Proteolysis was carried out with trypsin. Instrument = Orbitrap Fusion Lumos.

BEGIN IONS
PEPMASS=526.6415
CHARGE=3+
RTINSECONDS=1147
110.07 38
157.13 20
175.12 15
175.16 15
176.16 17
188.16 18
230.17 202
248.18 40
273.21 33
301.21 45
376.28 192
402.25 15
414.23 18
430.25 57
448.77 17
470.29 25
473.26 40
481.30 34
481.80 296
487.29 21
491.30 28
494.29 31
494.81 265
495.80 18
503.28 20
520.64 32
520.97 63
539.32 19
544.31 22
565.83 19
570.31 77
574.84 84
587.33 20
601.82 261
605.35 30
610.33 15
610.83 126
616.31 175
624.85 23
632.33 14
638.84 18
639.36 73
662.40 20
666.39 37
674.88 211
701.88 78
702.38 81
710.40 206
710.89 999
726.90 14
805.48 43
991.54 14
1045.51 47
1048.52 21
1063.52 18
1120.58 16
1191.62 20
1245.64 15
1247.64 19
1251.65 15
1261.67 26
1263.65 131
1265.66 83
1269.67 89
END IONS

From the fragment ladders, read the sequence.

With m/z 526.6415 and charge 3+, the precursor has a neutral mass of 1576.903 Da.

y series read C-terminus first; origin at water plus a proton (19.018):
y1 376.28: +357.26 = K(+229.16)
y2 491.30: +115.02 = D
y3 605.35: +114.05 = N
From the final y ion to the full peptide (MH+): 972.56 = a gap, left open

b series, read from the N-terminus, beginning at a proton (1.007):
b1 301.21: +300.20 = A with the terminal +229.16
b2 430.25: +129.04 = E
b 616.31: +186.06 = possibly W, or A + D, or E + G (order not shown)

The complement of y 605.35 lies 357.26 from b 616.31: K(+229.16)

Combined: (tmt)-AE{186.06}K(tmt)NDK(tmt). These steps give only the mass of each gap.

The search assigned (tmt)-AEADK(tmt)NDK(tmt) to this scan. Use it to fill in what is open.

Gap 186.06 -> AD (186.064)
Its calculated mass is 1576.903 Da, and the precursor gives 1576.903.

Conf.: confident
Fragment annotation: 230.17 whole tag, 273.21 a(1), 301.21 b(1), 376.28 y(1), 402.25 a(2), 430.25 b(2), 481.80 y(4) 2+, 487.29 b(5) 2+, 491.30 y(2), 520.64 p-H2O 3+, 520.97 p-NH3 3+, 539.32 y(5) 2+, 544.31 b(6) 2+, 565.83 y(6)-H2O 2+, 574.84 y(6) 2+, 587.33 y(3)-H2O, 601.82 b(7) 2+, 605.35 y(3), 616.31 b(4), 639.36 y(7) 2+